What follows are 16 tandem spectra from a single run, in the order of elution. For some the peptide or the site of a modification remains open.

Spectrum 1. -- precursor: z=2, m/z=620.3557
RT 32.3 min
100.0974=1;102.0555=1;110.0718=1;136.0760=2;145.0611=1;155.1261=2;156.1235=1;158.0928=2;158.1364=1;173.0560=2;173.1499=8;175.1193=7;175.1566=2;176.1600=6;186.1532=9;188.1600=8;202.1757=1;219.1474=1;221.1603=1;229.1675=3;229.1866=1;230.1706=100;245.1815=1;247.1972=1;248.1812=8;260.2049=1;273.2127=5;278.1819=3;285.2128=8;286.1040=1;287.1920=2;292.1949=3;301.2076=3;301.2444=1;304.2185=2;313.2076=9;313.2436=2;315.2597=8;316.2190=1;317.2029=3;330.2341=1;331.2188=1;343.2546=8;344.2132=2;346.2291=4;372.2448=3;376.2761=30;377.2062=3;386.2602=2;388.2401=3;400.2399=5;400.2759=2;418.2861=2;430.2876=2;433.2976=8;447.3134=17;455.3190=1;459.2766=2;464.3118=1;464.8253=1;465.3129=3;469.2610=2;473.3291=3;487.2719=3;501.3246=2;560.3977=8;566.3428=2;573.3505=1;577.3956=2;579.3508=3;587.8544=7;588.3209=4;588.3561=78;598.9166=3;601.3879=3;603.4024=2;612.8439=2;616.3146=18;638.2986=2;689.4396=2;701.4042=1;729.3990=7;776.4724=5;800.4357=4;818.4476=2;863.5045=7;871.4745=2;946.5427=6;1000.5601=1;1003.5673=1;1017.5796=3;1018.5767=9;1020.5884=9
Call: (+229.16)-M(+15.99)SSEIAK(+229.16) (90%)
Mass error: +1.8 ppm
Backbone bonds with an ion: 6 of 6
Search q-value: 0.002
Interpreted peaks: 230.1706 -> intact tag, 588.3561 -> precursor-CH4SO 2+, 376.2761 -> y1, 616.3146 -> b4-CH4SO, 447.3134 -> y2, 560.3977 -> y3, 729.3990 -> b5-CH4SO, 863.5045 -> y6, 776.4724 -> y5, 400.2399 -> b2-CH4SO, 800.4357 -> b6-CH4SO, 487.2719 -> b3-CH4SO, 377.2062 -> b1, 689.4396 -> y4, 430.2876 -> y2-NH3, 102.0555 -> imm. E

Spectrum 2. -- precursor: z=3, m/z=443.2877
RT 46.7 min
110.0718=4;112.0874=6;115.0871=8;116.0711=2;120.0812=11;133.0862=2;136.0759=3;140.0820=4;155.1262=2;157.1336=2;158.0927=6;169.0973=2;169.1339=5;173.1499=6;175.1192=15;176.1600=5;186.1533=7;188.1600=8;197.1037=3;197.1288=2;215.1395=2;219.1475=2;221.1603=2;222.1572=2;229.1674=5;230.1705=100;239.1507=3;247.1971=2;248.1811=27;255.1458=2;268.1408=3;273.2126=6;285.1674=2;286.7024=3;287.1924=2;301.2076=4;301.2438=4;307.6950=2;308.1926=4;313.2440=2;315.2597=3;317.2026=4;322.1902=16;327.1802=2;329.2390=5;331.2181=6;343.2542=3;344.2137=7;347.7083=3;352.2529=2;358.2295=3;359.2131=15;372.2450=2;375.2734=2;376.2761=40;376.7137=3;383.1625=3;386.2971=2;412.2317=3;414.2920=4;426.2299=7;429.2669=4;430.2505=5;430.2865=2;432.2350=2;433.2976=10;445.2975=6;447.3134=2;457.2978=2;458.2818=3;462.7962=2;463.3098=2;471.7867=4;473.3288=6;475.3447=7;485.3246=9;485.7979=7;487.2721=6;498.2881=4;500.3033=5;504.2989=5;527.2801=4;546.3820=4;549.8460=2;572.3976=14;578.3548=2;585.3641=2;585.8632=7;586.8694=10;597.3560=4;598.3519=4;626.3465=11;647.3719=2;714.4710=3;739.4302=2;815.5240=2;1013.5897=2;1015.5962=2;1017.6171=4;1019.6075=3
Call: (+229.16)-EAGRLPVK(+229.16) (95%)
Mass error: +1.8 ppm
Backbone bonds with an ion: 7 of 7
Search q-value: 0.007
Protein match: Adaptor protein complex 2 subunit mu (AP2M, A0A0M4IR32)
Interpreted peaks: 230.1705 -> intact tag, 376.2761 -> y1, 322.1902 -> b4 2+, 359.2131 -> b1, 572.3976 -> y3, 626.3465 -> b4-NH3, 485.3246 -> y7 2+, 475.3447 -> y2, 487.2721 -> b3, 112.0874 -> imm. R-NH3, 331.2181 -> a1, 430.2505 -> b2, 286.7024 -> y3 2+, 739.4302 -> b5-NH3, 285.1674 -> AGR internal

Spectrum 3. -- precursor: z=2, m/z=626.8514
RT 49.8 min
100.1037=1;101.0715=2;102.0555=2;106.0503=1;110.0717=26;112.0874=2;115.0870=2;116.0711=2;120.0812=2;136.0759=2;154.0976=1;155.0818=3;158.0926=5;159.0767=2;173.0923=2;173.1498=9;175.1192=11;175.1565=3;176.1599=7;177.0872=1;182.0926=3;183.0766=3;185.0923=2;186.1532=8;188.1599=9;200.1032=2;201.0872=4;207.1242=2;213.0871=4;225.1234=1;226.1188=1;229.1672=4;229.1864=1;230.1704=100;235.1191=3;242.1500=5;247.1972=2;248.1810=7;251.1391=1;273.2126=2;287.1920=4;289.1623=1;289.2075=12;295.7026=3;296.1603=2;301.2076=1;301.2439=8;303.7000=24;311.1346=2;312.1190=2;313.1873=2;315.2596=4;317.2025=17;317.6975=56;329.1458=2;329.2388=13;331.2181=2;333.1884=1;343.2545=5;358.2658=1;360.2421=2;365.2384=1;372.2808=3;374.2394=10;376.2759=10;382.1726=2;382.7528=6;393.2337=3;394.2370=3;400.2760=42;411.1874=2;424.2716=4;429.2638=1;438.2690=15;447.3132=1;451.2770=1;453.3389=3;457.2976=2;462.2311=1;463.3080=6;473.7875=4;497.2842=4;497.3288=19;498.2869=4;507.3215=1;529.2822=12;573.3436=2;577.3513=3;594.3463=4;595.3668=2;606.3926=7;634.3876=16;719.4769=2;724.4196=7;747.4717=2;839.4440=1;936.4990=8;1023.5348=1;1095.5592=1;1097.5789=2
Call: (+229.16)-SPDFNSK(+229.16) (90%)
Mass error: +1.4 ppm
Backbone bonds with an ion: 6 of 6
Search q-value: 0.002
Protein match: RNA helicase (EMIHUDRAFT_422288, R1D932)
Interpreted peaks: 230.1704 -> intact tag, 317.2025 -> b1, 529.2822 -> b3, 289.2075 -> a1, 376.2759 -> y1, 936.4990 -> y6, 724.4196 -> y4, 463.3080 -> y2, 577.3513 -> y3, 120.0812 -> imm. F, 358.2658 -> y1-H2O, 839.4440 -> y5

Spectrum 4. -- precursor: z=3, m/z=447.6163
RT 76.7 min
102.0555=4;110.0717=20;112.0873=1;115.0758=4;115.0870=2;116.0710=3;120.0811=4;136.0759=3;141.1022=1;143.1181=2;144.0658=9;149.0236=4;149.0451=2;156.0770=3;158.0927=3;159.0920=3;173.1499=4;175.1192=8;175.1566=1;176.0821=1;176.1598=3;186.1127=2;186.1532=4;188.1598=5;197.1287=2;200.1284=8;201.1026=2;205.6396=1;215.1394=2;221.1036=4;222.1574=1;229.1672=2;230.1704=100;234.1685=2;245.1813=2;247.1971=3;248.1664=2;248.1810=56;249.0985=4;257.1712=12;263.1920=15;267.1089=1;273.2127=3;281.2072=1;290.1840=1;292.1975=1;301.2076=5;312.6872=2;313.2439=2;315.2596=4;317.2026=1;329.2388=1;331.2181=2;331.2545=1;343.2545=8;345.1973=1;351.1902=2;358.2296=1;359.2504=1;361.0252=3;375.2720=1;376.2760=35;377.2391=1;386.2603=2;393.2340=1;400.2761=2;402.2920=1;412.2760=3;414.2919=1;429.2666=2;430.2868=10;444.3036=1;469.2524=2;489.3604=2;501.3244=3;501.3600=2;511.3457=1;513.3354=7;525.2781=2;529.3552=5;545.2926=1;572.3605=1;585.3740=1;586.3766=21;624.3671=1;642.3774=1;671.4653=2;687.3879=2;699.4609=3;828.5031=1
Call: (+229.16)-LSVGIEHK(+229.16) (95%)
Mass error: +3.1 ppm
Backbone bonds with an ion: 7 of 7
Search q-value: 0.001
Interpreted peaks: 230.1704 -> intact tag, 376.2760 -> y1, 586.3766 -> b4, 110.0717 -> imm. H, 257.1712 -> y2 2+, 430.2868 -> b2, 343.2545 -> b1, 513.3354 -> y2, 529.3552 -> b3, 315.2596 -> a1, 102.0555 -> imm. E, 412.2760 -> b2-H2O, 699.4609 -> b5, 312.6872 -> y3-H2O 2+, 501.3600 -> a3, 671.4653 -> a5, 402.2920 -> a2, 828.5031 -> b6, 624.3671 -> y3-H2O, 359.2504 -> y1-NH3, 511.3457 -> b3-H2O, 642.3774 -> y3

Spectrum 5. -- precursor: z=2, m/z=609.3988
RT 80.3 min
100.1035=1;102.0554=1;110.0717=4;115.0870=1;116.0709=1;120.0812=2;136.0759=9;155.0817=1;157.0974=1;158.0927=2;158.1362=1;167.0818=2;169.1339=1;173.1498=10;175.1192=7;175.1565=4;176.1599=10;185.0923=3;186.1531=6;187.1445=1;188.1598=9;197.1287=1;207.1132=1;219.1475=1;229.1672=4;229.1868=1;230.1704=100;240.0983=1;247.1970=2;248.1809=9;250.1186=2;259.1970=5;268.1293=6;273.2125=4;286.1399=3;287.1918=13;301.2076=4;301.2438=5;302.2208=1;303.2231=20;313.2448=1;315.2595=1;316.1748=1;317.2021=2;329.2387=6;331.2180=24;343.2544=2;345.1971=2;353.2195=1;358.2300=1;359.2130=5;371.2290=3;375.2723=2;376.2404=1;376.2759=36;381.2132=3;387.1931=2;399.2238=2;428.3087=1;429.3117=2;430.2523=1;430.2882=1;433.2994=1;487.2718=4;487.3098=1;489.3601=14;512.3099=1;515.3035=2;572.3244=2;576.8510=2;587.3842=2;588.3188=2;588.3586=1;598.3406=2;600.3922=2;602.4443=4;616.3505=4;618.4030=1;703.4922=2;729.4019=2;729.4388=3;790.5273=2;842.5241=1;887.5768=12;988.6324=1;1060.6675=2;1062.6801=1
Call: (+229.16)-TPSTIIK(+229.16) (90%)
Mass error: +2.8 ppm
Backbone bonds with an ion: 6 of 6
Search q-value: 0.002
Interpreted peaks: 230.1704 -> intact tag, 376.2759 -> y1, 331.2180 -> b1, 303.2231 -> a1, 489.3601 -> y2, 887.5768 -> y6, 268.1293 -> PST-H2O internal, 616.3505 -> b4, 602.4443 -> y3, 286.1399 -> PST internal, 729.4388 -> b5, 399.2238 -> PSTI internal, 600.3922 -> precursor-H2O 2+, 703.4922 -> y4, 515.3035 -> b3, 790.5273 -> y5, 598.3406 -> b4-H2O, 842.5241 -> b6, 588.3586 -> a4, 487.3098 -> a3, 512.3099 -> PSTII internal

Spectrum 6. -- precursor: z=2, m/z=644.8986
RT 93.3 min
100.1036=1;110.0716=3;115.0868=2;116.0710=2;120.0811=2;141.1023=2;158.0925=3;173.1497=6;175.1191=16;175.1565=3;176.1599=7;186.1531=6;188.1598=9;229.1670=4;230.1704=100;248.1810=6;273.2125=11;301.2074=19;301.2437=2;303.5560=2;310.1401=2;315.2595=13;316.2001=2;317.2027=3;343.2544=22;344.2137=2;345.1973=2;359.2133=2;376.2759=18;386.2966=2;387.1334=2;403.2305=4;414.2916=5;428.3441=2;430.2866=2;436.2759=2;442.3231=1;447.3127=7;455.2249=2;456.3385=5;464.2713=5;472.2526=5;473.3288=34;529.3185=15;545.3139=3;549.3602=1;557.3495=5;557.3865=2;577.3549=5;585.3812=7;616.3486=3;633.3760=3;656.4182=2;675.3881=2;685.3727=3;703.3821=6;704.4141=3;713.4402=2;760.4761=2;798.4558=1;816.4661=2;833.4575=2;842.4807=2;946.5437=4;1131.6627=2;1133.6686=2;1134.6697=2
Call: (+229.16)-LLEAGEAK(+229.16) (95%)
Mass error: +1.7 ppm
Backbone bonds with an ion: 7 of 7
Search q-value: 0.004
Interpreted peaks: 230.1704 -> intact tag, 343.2544 -> b1, 376.2759 -> y1, 315.2595 -> a1, 447.3127 -> y2, 585.3812 -> b3, 456.3385 -> b2, 946.5437 -> y7, 616.3486 -> y4-NH3, 633.3760 -> y4, 704.4141 -> y5, 842.4807 -> b6, 656.4182 -> b4, 557.3865 -> a3, 430.2866 -> y2-NH3, 428.3441 -> a2, 713.4402 -> b5, 833.4575 -> y6
Likely interfering peptide: (+229.16)-ALDSSIPK(+229.16), 2+, precursor 644.90. Ions: 414.2916 -> b2, 473.3288 -> y2, 529.3185 -> b3, 703.3821 -> b5, 760.4761 -> y5, 816.4661 -> b6

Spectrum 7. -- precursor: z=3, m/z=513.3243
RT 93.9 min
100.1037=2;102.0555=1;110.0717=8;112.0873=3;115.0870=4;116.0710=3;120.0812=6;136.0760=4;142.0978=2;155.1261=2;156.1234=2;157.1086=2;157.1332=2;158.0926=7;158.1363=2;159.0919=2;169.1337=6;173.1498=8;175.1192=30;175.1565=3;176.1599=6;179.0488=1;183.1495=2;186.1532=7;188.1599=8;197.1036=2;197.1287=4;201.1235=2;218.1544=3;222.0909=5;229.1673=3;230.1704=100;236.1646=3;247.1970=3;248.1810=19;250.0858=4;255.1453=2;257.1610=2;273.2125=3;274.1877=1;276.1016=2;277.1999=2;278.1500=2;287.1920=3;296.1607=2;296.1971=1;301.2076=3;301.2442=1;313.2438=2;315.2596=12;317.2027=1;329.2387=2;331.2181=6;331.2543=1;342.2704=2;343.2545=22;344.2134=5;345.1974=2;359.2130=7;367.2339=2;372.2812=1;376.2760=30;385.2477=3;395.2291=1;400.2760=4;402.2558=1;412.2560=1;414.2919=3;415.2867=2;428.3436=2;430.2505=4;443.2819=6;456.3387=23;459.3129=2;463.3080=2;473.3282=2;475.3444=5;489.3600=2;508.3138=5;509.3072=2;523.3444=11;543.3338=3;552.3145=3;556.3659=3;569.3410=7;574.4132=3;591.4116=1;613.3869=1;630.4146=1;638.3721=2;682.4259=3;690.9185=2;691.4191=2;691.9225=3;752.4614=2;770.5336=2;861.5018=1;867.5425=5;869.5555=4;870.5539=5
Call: (+229.16)-EALK(+229.16)DFK(+229.16) (80%)
Interpreted peaks: 230.1704 -> intact tag, 376.2760 -> y1, 523.3444 -> y2, 359.2130 -> b1, 331.2181 -> a1, 120.0812 -> imm. F, 508.3138 -> b5 2+, 430.2505 -> b2, 543.3338 -> b3, 638.3721 -> y3, 102.0555 -> imm. E, 402.2558 -> a2

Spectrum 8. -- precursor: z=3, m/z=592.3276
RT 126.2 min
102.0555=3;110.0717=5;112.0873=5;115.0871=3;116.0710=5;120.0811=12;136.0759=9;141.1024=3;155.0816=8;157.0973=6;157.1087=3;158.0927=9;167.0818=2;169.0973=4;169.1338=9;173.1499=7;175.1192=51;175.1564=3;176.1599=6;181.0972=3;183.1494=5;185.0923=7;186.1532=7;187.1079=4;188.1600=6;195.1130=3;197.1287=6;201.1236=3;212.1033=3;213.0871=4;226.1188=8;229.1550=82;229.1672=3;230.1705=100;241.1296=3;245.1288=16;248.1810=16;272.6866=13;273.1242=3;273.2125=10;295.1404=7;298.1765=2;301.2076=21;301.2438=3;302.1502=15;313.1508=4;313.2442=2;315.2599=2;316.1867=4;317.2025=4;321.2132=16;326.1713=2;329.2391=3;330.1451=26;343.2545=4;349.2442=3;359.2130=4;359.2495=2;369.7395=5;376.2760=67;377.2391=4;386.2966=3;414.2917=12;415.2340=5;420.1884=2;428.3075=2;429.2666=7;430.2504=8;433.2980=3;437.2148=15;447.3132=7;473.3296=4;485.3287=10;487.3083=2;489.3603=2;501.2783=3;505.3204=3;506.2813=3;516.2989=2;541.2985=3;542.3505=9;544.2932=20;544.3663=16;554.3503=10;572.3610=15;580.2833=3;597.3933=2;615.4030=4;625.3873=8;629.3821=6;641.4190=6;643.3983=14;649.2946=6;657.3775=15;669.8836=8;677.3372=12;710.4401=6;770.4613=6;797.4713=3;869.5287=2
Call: (+229.16)-AENLLVTRPDFDR (95%)
Mass error: +1.9 ppm
Backbone bonds with an ion: 9 of 12
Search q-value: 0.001
Interpreted peaks: 230.1705 -> intact tag, 175.1192 -> y1, 301.2076 -> b1, 544.2932 -> b3, 437.2148 -> y3, 657.3775 -> b4, 120.0811 -> imm. F, 273.2125 -> a1, 158.0927 -> y1-NH3, 430.2504 -> b2, 669.8836 -> b10 2+, 649.2946 -> y5, 770.4613 -> b5, 629.3821 -> a4, 112.0873 -> imm. R-NH3, 157.1087 -> y1-H2O, 102.0555 -> imm. E, 516.2989 -> a3, 869.5287 -> b6, 420.1884 -> y3-NH3

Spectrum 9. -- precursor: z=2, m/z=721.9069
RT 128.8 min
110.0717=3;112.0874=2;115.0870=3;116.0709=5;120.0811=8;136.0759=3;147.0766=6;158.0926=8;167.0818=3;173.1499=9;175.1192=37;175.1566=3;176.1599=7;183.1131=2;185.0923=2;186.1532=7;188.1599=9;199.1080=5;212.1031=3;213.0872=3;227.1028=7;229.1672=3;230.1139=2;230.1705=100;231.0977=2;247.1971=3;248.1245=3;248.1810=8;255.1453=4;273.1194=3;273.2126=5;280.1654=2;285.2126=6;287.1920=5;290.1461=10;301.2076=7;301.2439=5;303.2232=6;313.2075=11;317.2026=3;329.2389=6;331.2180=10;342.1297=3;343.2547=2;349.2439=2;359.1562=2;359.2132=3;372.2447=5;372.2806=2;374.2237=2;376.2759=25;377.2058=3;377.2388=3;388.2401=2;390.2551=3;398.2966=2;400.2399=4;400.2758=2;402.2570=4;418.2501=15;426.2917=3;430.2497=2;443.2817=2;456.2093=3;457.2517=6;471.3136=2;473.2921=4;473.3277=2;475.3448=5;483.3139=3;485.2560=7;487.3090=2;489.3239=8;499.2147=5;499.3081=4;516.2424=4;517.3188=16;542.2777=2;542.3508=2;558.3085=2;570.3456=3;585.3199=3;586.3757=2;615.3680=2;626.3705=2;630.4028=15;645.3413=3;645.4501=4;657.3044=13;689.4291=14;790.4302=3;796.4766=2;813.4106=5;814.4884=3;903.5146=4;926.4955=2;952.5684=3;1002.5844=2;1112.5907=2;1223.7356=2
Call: (+229.16)-TSVLPSLPEDR (95%)
Mass error: +0.9 ppm
Backbone bonds with an ion: 8 of 10
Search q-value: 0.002
Interpreted peaks: 230.1705 -> intact tag, 175.1192 -> y1, 517.3188 -> b3, 630.4028 -> b4, 418.2501 -> b2, 331.2180 -> b1, 290.1461 -> y2, 489.3239 -> a3, 158.0926 -> y1-NH3, 303.2232 -> a1, 813.4106 -> y7, 499.2147 -> y4-NH3, 400.2399 -> b2-H2O, 499.3081 -> b3-H2O, 516.2424 -> y4, 342.1297 -> PED internal, 390.2551 -> a2, 814.4884 -> b6, 273.1194 -> y2-NH3, 112.0874 -> imm. R-NH3, 926.4955 -> y8, 796.4766 -> b6-H2O, 1112.5907 -> y10

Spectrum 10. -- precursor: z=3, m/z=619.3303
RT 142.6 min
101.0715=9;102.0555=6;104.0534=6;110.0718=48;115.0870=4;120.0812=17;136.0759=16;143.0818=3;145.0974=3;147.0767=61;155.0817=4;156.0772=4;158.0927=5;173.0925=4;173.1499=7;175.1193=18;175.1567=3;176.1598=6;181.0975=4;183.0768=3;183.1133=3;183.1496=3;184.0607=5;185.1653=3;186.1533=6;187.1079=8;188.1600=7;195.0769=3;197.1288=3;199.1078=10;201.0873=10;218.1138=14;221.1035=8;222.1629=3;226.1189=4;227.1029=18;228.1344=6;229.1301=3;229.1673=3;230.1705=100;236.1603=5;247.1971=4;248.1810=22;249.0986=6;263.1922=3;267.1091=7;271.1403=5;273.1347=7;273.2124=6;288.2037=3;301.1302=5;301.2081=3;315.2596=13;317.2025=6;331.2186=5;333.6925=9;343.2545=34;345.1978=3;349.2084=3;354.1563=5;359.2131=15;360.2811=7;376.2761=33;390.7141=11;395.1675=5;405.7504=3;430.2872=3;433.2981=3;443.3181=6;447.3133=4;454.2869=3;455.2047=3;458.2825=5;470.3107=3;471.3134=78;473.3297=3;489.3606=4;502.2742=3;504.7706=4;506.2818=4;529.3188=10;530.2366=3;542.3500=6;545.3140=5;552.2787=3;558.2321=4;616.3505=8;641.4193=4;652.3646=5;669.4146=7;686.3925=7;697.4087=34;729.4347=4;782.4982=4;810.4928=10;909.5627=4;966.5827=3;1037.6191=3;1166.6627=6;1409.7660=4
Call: not identified

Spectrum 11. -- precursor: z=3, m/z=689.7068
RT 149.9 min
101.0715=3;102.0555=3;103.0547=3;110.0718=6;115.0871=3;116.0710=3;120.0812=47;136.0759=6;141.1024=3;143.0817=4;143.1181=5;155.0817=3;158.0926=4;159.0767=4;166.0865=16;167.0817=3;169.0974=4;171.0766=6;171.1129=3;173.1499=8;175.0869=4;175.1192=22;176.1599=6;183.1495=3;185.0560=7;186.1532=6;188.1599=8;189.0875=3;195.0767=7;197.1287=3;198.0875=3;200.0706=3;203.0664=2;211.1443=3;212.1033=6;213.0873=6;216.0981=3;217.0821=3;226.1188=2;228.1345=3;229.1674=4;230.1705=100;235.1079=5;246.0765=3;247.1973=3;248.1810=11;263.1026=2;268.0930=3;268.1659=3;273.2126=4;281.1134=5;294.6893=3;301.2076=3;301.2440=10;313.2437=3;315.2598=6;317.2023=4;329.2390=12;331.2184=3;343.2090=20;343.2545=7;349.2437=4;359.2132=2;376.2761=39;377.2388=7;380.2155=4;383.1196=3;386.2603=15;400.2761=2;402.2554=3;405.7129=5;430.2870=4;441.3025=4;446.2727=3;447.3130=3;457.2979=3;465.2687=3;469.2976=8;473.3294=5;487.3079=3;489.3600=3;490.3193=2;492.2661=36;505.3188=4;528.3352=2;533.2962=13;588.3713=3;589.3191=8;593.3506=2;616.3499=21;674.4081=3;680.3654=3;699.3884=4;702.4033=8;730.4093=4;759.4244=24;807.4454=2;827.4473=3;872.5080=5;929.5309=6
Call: no confident match

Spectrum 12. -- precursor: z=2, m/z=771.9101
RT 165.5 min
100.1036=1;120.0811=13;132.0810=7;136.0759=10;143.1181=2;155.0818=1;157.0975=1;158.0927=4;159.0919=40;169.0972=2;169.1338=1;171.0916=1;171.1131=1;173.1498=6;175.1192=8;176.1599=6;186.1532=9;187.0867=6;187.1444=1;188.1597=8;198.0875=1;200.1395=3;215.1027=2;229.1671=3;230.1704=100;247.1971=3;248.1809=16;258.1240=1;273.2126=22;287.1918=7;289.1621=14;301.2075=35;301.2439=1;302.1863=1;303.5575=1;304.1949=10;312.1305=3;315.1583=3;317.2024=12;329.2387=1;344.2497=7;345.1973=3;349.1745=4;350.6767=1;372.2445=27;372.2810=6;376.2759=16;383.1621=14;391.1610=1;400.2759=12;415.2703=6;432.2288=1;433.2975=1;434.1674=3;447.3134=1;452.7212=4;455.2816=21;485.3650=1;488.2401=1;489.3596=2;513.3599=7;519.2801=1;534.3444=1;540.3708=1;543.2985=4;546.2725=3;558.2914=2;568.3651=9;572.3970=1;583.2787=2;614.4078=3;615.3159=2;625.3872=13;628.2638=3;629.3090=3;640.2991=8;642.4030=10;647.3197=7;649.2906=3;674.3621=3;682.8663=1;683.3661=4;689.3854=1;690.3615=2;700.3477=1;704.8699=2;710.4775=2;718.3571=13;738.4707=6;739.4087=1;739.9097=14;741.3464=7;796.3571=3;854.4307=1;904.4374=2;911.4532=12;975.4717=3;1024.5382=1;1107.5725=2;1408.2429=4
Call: no confident match

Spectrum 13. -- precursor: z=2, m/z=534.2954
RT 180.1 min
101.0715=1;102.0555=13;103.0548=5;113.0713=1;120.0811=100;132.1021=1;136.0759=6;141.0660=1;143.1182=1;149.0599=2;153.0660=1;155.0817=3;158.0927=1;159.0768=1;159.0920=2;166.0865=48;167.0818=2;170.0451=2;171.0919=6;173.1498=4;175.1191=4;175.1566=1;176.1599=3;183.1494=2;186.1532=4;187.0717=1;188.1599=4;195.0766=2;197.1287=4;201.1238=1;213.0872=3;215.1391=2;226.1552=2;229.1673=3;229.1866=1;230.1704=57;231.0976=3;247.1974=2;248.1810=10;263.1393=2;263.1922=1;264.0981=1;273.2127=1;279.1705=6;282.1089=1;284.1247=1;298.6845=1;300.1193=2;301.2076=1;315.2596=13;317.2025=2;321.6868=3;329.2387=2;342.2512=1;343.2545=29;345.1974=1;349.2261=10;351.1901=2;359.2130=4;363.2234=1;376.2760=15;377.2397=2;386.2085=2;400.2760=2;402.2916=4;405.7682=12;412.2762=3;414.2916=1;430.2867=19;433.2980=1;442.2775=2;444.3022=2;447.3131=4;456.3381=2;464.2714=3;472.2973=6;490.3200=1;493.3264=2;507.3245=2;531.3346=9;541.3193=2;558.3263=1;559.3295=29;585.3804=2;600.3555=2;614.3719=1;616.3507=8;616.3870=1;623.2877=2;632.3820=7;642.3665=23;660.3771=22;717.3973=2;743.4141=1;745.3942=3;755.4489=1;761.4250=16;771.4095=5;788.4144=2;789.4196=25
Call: (+229.16)-LSETEIF (80%)
Interpreted peaks: 120.0811 -> imm. F, 230.1704 -> intact tag, 166.0865 -> y1, 559.3295 -> b3, 343.2545 -> b1, 789.4196 -> b5, 642.3665 -> b4-H2O, 660.3771 -> b4, 430.2867 -> b2, 761.4250 -> a5, 315.2596 -> a1, 102.0555 -> imm. E, 531.3346 -> a3, 632.3820 -> a4, 279.1705 -> y2, 771.4095 -> b5-H2O, 402.2916 -> a2, 213.0872 -> ET-H2O internal, 412.2762 -> b2-H2O, 231.0976 -> ET internal, 541.3193 -> b3-H2O

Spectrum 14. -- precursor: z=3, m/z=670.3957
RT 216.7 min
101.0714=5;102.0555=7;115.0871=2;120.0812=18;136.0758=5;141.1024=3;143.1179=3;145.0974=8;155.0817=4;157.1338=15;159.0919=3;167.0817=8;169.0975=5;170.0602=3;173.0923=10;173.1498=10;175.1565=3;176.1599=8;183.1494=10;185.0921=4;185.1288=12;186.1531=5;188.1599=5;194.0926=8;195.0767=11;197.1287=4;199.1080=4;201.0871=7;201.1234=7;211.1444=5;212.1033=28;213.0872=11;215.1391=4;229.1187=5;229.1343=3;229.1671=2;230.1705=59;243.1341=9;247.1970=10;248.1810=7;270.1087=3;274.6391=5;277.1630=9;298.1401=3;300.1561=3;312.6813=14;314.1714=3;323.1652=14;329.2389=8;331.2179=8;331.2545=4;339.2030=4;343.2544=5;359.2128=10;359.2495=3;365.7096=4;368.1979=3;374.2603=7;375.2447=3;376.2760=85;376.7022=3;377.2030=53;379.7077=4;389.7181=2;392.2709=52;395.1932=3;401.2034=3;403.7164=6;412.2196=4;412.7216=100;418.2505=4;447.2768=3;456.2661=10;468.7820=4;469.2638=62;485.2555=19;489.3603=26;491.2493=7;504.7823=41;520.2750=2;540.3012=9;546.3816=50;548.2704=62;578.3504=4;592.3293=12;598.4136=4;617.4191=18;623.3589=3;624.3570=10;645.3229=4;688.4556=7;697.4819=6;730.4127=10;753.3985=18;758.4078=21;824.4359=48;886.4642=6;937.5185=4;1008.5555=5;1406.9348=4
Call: none found

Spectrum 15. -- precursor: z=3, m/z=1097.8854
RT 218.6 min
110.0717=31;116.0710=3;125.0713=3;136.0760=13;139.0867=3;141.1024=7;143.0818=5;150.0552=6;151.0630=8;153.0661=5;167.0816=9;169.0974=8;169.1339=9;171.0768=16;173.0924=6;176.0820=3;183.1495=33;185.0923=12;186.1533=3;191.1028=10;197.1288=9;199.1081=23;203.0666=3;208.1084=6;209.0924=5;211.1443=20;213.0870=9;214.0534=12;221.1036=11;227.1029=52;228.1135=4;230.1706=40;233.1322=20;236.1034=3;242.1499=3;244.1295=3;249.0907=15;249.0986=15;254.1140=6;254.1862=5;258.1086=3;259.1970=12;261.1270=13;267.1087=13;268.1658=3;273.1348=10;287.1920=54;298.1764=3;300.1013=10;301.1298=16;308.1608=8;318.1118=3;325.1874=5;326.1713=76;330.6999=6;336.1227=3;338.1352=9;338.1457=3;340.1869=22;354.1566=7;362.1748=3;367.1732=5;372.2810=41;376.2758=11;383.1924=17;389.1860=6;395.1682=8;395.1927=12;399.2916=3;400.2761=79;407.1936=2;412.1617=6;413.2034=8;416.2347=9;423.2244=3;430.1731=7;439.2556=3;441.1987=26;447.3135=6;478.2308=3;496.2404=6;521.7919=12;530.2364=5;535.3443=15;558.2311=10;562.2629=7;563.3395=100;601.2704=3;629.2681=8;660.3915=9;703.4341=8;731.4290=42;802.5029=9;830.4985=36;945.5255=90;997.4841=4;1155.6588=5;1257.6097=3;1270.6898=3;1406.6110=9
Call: not identified

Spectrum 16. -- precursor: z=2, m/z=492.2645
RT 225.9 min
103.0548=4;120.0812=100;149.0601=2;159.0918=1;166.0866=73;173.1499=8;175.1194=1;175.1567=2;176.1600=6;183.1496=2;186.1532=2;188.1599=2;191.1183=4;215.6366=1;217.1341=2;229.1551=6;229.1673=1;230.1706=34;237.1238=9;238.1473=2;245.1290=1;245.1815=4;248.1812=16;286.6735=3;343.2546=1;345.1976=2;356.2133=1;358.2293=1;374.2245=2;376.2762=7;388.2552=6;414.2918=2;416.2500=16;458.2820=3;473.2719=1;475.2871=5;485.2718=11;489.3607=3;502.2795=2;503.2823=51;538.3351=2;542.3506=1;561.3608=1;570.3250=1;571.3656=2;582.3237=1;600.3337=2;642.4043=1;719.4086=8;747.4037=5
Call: unknown

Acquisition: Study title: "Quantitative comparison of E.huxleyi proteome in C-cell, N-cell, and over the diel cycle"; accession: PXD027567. The sample was sourced from Emiliania huxleyi. Proteins were digested with trypsin. Spectra were recorded on Q Exactive HF using HCD fragmentation.